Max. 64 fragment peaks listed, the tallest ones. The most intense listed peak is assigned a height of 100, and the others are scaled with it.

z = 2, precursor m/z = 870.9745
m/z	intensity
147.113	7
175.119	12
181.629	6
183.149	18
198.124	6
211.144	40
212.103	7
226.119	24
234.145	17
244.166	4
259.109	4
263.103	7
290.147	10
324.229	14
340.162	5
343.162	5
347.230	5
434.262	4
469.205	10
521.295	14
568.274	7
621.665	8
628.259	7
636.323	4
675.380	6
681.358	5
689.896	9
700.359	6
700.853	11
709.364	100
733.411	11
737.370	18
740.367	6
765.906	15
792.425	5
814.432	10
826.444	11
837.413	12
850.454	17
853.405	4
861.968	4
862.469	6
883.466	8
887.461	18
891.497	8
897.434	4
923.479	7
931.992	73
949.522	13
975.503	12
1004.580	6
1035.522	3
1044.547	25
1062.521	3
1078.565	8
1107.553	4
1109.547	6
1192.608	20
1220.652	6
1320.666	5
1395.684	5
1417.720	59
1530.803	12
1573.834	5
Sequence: LPLPQNEVITDSSLSK - almost certain, 99%
Precursor error: +2.2 ppm | Measured neutral mass: 1739.934 Da | Order not shown by the fragments: none
Fragment ions:
| m/z | ion |
|---|---|
| 709.364 | y13++ |
| 1417.720 | y13 |
| 211.144 | b2 |
| 226.119 | internal PQ |
| 1192.608 | y11 |
| 183.149 | a2 |
| 737.370 | y7 |
| 234.145 | y2 |
| 850.454 | y8 |
| 765.906 | y14++ |
| 324.229 | b3 |
| 521.295 | y5 |
| 949.522 | y9 |
| 1530.803 | y14 |
| 700.853 | y13-NH3++ |
| 814.432 | y15++ |
| 469.205 | internal PQNE |
| 891.497 | b8 |
| 1078.565 | y10 |
| 147.113 | y1 |
| 568.274 | internal PQNEV |
| 1004.580 | b9 |
| 1220.652 | b11 |
| 862.469 | parent-NH3++ |
| 700.359 | y13-H2O++ |
| 198.124 | internal PQ-CO |
| 792.425 | b7 |
| 340.162 | internal PQN |
| 1320.666 | y12 |
| 347.230 | y3 |
| 681.358 | internal PQNEVI |
| 343.162 | internal NEV |
| 434.262 | y4 |
| 636.323 | y6 |
| 861.968 | parent-H2O++ |

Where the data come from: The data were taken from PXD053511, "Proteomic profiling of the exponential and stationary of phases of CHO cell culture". Sample from Cricetulus griseus. Sample details: strain: CHO-K1GS (non-antibody producing); material: cell pellet; medium: CD FortiCHO with 4 mM L-glutamine; treatment: cycloheximide before harvest; dose: 100 µg/ml for 5 min; time: 96 h (exponential phase). Proteins were proteolysed with trypsin. Fragmentation: HCD; instrument: Orbitrap Eclipse.